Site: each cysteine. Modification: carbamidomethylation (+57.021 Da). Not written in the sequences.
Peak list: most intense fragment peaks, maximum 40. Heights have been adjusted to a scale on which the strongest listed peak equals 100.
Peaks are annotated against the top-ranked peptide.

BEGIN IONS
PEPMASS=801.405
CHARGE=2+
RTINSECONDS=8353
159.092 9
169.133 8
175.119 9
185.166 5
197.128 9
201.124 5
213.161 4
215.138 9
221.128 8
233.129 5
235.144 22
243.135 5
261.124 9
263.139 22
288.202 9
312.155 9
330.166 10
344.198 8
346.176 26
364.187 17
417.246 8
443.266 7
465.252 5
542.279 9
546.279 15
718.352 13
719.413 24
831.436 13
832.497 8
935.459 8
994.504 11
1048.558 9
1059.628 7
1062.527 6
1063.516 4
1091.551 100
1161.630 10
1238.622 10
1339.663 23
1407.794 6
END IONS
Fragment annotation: y(1) +R at 175.119 | y(2) +I at 288.202 | y(3) +E at 417.246 | y(5) +WD at 718.352 | y(6) +I at 831.436 | y(7) +Y at 994.504 | y(8) +P at 1091.551 | y(8)++ at 546.279 | y(9) +F at 1238.622 | y(10) +T at 1339.663 | b(2) +VY at 263.139 | b(3) +T at 364.187 | b(3)-H2O at 346.176 | a(2) at 235.144 | EI-CO internal at 215.138 | PY-CO internal at 233.129 | EI internal at 243.135 | PY internal at 261.124 | imm(W) at 159.092
Top hit: VYTFPYIWDEIR
Est. probability: 99%
Molecular formula: C79H108N16O20 | Calculated mass: 1600.7926 Da | Bonds covered: 9 of 11 | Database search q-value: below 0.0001 | Taxon: Aquifex aeolicus | Measured neutral mass: 1600.795 Da

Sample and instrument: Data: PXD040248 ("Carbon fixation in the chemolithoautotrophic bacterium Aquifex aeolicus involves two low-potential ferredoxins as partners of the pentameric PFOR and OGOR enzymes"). The analysed material came from Aquifex aeolicus. Proteins were proteolysed with trypsin. Spectra from Q Exactive, fragmentation method HCD.